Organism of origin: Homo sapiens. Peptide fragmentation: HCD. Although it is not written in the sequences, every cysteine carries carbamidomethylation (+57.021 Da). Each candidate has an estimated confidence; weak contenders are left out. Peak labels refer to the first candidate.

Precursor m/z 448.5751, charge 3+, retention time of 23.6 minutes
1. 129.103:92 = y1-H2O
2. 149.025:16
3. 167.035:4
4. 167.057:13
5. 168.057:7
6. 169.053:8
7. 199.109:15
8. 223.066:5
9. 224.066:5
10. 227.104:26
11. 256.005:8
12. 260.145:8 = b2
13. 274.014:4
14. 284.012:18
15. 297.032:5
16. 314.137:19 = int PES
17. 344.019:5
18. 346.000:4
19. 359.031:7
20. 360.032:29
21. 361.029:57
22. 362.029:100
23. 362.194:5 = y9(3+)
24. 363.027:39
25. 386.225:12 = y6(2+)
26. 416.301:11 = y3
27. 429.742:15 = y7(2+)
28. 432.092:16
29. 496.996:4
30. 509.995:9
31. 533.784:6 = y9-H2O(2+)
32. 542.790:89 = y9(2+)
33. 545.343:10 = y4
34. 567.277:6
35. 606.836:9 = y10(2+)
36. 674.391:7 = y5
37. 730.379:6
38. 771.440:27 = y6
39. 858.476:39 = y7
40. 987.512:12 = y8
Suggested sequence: MKPESPEEIRK [confident]
Modified residues: none
Formula: C57H98N16O19S
Precursor mass error: +8.9 ppm
Matched intensity: 46%
Protein match: Sterile alpha motif domain-containing protein 15 (SAMD15, Q9P1V8)
Location: 356-366